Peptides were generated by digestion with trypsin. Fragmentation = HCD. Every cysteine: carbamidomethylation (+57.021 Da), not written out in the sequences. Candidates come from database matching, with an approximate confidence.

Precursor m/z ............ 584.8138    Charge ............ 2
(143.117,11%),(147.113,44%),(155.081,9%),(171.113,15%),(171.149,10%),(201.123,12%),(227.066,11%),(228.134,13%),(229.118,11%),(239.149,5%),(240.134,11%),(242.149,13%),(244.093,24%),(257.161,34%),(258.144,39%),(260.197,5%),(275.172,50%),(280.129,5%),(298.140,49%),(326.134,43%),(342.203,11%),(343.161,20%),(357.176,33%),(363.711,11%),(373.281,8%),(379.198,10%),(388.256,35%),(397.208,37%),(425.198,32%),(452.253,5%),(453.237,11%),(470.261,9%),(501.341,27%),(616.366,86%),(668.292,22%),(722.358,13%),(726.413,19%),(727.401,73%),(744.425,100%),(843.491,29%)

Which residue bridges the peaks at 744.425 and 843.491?
Gap 99.066: valine (V), residue mass 99.068.

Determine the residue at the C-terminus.
Lysine [K].

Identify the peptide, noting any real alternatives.
- (pyro)-QDVVQDLIQK	99%

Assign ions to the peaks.
y1: 147.113
internal DL-CO: 201.123
b2: 227.066
internal VQ: 228.134
internal DL: 229.118
internal IQ: 242.149
internal QD: 244.093
y2-H2O: 257.161
y2-NH3: 258.144
y2: 275.172
a3: 298.140
b3: 326.134
internal DLI: 342.203
internal VQD: 343.161
internal QDL: 357.176
y6-H2O++: 363.711
y3: 388.256
a4: 397.208
b4: 425.198
internal QDLI: 470.261
y4: 501.341
y5: 616.366
b6: 668.292
y6-H2O: 726.413
y6-NH3: 727.401
y6: 744.425
y7: 843.491

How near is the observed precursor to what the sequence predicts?
The deviation from the calculated m/z of 584.8141 is -0.4 ppm.

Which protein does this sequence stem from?
Trigger factor (tig, Q6MH01, Bdellovibrio bacteriovorus), residues 64 to 73.

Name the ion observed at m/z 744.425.
What appears at m/z 744.425 is y6, namely the last 6 residues (QDLIQK), charge 1+.

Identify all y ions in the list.
y1, y2, y3, y4, y5, y6 and y7.